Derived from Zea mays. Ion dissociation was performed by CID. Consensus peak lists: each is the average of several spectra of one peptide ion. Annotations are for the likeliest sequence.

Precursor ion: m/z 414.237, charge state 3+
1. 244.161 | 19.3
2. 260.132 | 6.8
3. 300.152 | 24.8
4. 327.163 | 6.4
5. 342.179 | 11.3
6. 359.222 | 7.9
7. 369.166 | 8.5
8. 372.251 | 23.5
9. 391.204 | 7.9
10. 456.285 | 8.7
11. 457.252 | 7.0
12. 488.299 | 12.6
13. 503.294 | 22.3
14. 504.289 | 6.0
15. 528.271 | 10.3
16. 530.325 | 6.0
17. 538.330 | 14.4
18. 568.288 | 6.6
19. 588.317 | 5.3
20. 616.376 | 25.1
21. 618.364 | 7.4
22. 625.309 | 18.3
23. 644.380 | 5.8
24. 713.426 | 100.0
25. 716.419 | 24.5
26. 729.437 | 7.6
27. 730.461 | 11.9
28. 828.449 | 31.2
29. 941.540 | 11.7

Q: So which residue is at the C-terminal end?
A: Lysine (K).

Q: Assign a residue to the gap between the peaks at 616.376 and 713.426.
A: The difference is 97.050, which corresponds to proline (P), residue mass 97.053.

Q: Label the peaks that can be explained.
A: 244.161 y2, 372.251 y3, 503.294 y4, 616.376 y5, 713.426 y6, 828.449 y7, 941.540 y8, 300.152 b3, 625.309 b6, 342.179 int PLM

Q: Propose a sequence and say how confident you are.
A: LGELDPLMKPK
Probability correct: 99%
Other contenders: none

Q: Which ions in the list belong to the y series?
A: y2, y3, y4, y5, y6, y7 and y8.

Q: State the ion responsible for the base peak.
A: It is y6 at m/z 713.426: the last 6 residues (PLMKPK), charge 1+.